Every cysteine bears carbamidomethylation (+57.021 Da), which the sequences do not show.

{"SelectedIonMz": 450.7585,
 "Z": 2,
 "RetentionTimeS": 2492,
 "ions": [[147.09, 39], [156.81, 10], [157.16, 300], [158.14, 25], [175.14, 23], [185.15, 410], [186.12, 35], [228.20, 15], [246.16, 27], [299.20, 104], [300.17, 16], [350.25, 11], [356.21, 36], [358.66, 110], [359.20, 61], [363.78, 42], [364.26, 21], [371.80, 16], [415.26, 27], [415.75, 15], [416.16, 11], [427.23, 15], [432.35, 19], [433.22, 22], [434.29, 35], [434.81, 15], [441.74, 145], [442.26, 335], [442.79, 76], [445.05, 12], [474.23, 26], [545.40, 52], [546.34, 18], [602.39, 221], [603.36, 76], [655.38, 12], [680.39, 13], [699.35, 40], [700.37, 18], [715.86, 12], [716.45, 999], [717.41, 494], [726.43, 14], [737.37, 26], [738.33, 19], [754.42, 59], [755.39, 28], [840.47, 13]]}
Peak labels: 147.09 [y1]; 157.16 [a2]; 185.15 [b2]; 246.16 [y2]; 299.20 [b3]; 356.21 [b4]; 358.66 [y7++]; 359.20 [y3]; 415.26 [y8++]; 427.23 [b5]; 441.74 [parent-H2O++]; 474.23 [y4]; 545.40 [y5]; 546.34 [y5 13C]; 602.39 [y6]; 603.36 [y6 13C]; 655.38 [b7]; 699.35 [y7-NH3]; 700.37 [y7-NH3 13C]; 716.45 [y7]; 717.41 [y7 13C]; 737.37 [b8-NH3]; 754.42 [b8]; 755.39 [b8 13C]
Hits:
  ALNGADIVK - confident, 99%
Formula: C39H69N11O13; Monoisotopic mass: 899.5076 Da; Mass error: -5.8 ppm; Intensity explained: 80%; Measured neutral mass: 899.502 Da; Residues the ladder does not order: none

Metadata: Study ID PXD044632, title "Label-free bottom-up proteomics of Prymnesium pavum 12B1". organism=Prymnesium parvum. Recorded for this sample: strain: 12B1; material: lyophilized cell pellet; extract: tryptic peptides (urea/SDS lysate). Proteins were subjected to digestion with trypsin. Instrument: Orbitrap Fusion; fragmentation: CID. MS2 resolution: low (0.5 m/z tolerance).